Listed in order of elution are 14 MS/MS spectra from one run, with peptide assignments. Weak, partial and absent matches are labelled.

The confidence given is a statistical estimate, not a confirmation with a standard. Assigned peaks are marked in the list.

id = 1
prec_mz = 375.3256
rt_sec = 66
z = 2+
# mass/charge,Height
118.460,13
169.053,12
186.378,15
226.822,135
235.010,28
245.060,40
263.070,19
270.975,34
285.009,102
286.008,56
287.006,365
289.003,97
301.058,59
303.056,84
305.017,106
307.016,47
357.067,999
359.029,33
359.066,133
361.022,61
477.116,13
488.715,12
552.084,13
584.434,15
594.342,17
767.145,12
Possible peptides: unassigned
Neutral mass: 748.637 Da

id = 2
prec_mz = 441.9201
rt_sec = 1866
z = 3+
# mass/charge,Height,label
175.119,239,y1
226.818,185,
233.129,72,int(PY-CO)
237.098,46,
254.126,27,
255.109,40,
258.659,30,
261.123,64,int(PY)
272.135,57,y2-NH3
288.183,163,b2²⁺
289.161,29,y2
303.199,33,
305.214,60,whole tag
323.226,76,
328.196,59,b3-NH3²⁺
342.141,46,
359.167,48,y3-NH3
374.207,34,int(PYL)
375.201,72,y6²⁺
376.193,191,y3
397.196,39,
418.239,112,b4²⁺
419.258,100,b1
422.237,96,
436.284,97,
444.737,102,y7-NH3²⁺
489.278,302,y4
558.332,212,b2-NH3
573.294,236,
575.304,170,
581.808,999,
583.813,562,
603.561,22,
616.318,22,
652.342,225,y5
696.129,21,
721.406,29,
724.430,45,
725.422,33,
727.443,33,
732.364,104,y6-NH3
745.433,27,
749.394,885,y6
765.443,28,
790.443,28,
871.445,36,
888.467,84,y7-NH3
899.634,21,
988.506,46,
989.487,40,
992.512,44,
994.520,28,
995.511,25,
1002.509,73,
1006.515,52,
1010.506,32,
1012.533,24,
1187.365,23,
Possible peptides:
  [TMTpro]-NRPYLSNR	0.99
Modified residues: a TMTpro tag on the N-terminus
Formula: C51[13C]7H95N17[15N]2O16
Bond coverage: 7 of 7
Neutral mass: 1322.738 Da
Residues whose order the peaks leave open: none

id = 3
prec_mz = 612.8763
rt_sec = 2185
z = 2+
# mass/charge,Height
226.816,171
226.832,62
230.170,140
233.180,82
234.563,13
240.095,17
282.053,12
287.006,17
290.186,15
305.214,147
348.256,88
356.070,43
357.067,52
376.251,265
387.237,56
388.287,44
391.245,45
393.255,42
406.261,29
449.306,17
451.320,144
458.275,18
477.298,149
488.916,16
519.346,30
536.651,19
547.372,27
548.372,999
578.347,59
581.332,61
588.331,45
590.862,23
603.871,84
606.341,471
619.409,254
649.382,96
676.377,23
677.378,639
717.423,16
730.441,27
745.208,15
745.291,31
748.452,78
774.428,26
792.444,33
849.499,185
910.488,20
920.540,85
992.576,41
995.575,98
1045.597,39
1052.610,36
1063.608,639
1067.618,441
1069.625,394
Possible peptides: no peptide assigned
Neutral mass: 1223.738 Da

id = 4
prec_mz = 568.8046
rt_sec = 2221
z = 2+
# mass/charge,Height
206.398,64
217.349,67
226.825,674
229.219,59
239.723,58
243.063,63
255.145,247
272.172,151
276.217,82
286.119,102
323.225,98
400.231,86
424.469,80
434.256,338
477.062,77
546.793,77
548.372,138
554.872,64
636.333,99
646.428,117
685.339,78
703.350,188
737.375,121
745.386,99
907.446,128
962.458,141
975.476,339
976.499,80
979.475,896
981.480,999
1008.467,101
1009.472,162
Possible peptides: not identified
Neutral mass: 1135.595 Da

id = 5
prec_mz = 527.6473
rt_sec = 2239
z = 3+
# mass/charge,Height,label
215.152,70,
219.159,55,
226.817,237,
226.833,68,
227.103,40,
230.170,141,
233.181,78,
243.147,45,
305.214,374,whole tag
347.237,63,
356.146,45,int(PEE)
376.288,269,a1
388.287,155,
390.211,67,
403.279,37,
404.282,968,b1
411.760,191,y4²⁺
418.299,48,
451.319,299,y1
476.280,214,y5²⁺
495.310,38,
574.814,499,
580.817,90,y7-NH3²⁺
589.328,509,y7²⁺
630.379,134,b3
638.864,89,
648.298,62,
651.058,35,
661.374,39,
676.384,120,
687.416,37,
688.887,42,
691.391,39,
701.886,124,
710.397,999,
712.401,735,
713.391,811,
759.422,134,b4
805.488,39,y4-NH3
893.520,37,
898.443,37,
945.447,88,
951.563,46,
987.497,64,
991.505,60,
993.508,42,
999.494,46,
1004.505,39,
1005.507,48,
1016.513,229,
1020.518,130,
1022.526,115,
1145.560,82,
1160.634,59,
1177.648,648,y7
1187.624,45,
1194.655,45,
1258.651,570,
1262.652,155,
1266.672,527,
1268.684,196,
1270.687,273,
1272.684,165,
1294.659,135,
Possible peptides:
  [TMTpro]-VPEETNRK[TMTpro]	0.45
Neutral mass: 1579.920 Da

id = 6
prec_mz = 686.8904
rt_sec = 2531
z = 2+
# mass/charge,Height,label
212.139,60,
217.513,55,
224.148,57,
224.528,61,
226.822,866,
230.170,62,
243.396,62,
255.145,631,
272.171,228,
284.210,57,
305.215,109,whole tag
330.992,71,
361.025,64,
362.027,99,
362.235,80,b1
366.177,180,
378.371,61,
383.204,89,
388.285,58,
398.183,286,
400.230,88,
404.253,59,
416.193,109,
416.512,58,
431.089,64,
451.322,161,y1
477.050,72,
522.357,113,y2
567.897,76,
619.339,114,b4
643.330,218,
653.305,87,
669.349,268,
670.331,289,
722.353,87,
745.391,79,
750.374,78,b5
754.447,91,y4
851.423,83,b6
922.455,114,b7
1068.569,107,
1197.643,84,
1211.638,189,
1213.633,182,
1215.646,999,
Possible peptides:
  [TMTpro]-GAGEMTAK[TMTpro]	0.75
Neutral mass: 1371.766 Da

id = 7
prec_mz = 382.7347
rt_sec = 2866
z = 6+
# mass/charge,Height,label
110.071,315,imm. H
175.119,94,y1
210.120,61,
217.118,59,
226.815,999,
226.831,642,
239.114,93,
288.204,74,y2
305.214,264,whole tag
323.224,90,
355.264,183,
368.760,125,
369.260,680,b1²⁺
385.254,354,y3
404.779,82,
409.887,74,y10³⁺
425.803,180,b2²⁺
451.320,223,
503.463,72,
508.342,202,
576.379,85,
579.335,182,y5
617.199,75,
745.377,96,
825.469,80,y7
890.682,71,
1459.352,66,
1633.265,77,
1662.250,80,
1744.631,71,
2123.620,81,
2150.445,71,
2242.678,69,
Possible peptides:
  [TMTpro]-K[TMTpro]ILTHHQFVGHPLR	0.95
Modified residues: a TMTpro tag on the N-terminus and a TMTpro tag on K1
Formula: C94[13C]14H173N27[15N]4O23
Bond coverage: 8 of 13
Neutral mass: 2290.365 Da
Residues whose order the peaks leave open: L3-T4, H5-Q7, F8-V9, G10-H11

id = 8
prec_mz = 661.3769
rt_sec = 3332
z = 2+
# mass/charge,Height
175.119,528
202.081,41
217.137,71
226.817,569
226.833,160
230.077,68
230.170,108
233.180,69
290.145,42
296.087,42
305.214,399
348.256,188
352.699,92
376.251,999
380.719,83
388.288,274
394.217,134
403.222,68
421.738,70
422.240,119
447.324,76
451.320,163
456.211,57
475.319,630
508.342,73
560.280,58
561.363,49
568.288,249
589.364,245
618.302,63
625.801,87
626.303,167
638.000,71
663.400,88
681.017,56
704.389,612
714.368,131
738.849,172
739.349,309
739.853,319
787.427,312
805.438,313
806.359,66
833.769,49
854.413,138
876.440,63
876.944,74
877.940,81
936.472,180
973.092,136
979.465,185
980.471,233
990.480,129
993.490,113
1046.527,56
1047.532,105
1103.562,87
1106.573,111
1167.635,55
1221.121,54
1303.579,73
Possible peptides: not identified
Neutral mass: 1320.739 Da

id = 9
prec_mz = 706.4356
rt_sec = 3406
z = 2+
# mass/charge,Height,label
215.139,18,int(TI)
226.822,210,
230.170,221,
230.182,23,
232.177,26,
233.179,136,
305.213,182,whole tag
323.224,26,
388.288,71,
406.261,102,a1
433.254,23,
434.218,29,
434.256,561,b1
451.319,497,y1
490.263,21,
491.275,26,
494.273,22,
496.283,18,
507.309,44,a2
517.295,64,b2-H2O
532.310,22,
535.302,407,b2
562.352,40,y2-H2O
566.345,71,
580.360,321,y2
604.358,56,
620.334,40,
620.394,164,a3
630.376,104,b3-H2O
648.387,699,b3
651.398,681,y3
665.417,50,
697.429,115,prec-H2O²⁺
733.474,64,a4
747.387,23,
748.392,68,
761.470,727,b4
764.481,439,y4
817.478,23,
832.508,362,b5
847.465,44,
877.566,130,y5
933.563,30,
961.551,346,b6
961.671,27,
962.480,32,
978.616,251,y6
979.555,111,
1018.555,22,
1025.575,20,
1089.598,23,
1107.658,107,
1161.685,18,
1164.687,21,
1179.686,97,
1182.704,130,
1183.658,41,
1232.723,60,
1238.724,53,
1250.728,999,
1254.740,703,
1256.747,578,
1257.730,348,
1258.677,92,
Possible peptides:
  [TMTpro]-ETIIAEK[TMTpro]	0.95
Modified residues: a TMTpro tag on the N-terminus and a TMTpro tag on K7
Formula: C51[13C]14H112N10[15N]4O19
Bond coverage: 6 of 6
Neutral mass: 1410.857 Da
Residues whose order the peaks leave open: none

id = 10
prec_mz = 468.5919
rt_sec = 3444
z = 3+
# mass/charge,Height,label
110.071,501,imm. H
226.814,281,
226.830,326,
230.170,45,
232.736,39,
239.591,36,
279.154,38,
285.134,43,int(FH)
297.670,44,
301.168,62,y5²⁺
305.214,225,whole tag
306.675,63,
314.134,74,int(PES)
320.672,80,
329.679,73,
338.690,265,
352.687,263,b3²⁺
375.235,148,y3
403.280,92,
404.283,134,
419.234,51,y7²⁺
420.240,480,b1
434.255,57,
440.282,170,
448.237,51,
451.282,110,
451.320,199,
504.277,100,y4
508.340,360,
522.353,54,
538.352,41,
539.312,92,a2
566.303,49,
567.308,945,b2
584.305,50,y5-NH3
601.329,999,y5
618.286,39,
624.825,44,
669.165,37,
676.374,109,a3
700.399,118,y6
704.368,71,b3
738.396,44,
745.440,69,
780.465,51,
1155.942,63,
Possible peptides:
  [TMTpro]-DFHVPESLR	0.95
Modified residues: a TMTpro tag on the N-terminus
Formula: C57[13C]7H99N15[15N]2O18
Bond coverage: 6 of 8
Neutral mass: 1402.754 Da
Residues whose order the peaks leave open: S7-R9

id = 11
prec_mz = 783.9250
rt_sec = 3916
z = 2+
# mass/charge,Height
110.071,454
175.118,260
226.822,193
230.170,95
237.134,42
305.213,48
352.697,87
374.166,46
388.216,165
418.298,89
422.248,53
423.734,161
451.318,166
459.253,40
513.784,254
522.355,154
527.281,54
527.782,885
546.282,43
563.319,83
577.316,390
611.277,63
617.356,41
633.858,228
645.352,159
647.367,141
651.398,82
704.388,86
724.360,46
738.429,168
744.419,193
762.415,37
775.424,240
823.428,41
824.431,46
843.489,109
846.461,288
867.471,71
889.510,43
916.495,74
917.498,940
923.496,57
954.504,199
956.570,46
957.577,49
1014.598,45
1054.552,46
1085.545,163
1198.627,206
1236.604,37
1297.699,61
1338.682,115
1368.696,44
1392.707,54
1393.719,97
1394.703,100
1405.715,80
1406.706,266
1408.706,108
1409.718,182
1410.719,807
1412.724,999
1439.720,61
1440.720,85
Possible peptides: no peptide assigned
Neutral mass: 1565.835 Da
Part of the spectrum fits: [TMTpro]-INDGAAAHVLMSESEAK[TMTpro]/3 at m/z 784.42, with y1 451.318, y2 522.355, b3 647.367, y3 651.398, b4 704.388, y4 738.429, b5 775.424, b6 846.461, y5 867.471, b7 917.498, y6 954.504, y7 1085.545, y8 1198.627, y9 1297.699

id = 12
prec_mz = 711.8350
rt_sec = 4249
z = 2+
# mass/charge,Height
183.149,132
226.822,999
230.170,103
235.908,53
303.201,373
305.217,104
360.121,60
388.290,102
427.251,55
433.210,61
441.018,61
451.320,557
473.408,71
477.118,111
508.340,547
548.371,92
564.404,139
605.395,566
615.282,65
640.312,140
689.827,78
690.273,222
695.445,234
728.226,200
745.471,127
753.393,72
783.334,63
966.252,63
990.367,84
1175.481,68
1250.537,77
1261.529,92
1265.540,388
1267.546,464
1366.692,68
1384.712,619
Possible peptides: unknown
Neutral mass: 1421.655 Da

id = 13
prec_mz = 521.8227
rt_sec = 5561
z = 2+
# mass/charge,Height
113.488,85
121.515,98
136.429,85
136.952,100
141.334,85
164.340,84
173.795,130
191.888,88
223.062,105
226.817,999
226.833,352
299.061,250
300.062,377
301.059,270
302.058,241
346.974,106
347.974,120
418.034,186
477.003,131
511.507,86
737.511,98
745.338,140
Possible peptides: no reliable match
Neutral mass: 1041.631 Da

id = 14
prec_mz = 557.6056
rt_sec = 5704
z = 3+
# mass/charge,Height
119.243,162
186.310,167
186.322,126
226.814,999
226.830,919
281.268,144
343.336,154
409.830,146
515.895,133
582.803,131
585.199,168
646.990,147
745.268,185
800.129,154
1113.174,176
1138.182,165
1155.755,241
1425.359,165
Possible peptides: no confident match
Neutral mass: 1669.795 Da

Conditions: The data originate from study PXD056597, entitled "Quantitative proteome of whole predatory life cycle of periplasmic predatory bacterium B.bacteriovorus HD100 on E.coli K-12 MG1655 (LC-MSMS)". Sample from Bdellovibrio bacteriovorus HD100. Sample conditions: strain: HD100 and K-12 MG1655; material: cell pellet; genotype: wild type; medium: Ca/HEPES buffer. Peptides were produced with trypsin as the protease. Measurements were performed with Orbitrap Fusion Lumos as the instrument.